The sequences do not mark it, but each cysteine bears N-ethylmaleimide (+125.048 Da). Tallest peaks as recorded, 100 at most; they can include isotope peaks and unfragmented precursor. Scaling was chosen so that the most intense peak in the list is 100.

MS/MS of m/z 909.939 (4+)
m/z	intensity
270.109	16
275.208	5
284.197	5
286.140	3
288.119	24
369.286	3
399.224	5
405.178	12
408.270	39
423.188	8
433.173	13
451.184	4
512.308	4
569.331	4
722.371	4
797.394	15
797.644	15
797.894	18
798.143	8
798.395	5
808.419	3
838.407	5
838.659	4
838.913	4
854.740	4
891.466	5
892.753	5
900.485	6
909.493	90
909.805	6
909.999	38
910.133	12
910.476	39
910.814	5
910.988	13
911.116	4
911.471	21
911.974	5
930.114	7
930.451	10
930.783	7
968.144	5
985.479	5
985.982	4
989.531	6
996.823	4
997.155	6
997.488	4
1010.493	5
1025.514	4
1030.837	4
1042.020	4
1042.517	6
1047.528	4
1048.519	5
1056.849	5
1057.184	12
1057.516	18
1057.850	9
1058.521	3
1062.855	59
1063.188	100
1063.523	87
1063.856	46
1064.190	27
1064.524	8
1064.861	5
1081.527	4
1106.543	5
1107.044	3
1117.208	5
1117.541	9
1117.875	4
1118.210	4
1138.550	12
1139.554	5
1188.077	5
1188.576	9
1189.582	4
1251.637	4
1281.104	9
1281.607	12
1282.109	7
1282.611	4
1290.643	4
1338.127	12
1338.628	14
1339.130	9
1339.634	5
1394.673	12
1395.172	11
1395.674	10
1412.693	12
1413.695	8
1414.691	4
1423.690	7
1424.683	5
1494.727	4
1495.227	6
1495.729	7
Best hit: ADTYPTSILNGEYEIENVRDLTTGFDSSTGDKK
How sure: 99%
Modified residues: none
Monoisotopic mass: 3635.7115 Da
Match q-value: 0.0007
Source protein: AT28824p (Pgm2a, Q86NU8)
Protein positions: 531-563
Taxon: Drosophila melanogaster
Explained peaks:
  270.11 b_3-H2O+
  275.21 y_2+
  286.14 internal-PTS
  288.12 b_3+
  399.22 internal-PTSI
  423.19 a_4+
  433.17 b_4-H2O+
  451.18 b_4+
  512.31 internal-PTSIL
  722.37 y_7+
  930.11 y_25+++
  930.45 y_25+++ isotope
  930.78 y_25+++ 2nd isotope
  985.48 y_18++
  985.98 y_18++ isotope
  996.82 y_27+++
  997.16 y_27+++ isotope
  997.49 y_27+++ 2nd isotope
  1042.02 y_19++
  1042.52 y_19++ isotope
  1062.86 y_29+++
  1063.19 y_29+++ isotope
  1063.52 y_29+++ 2nd isotope
  1063.86 y_29+++ 3rd isotope
  1106.54 y_20++
  1107.04 y_20++ isotope
  1117.21 y_30+++
  1117.54 y_30+++ isotope
  1117.88 y_30+++ 2nd isotope
  1118.21 y_30+++ 3rd isotope
  1188.08 y_21++
  1188.58 b_21-H2O++
  1281.10 y_23++
  1281.61 y_23++ isotope
  1282.11 y_23++ 2nd isotope
  1282.61 y_23++ 3rd isotope
  1338.13 y_24++
  1338.63 y_24++ isotope
  1339.13 y_24++ 2nd isotope
  1339.63 y_24++ 3rd isotope
  1394.67 y_25++
  1395.17 y_25++ isotope
  1395.67 y_25++ 2nd isotope
  1494.73 y_27++
  1495.23 y_27++ isotope
  1495.73 y_27++ 2nd isotope

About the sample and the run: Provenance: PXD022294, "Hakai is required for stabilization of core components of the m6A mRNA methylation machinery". Taxonomy: Drosophila melanogaster. Proteins were cut into peptides with trypsin. Acquired on Q Exactive Plus with HCD.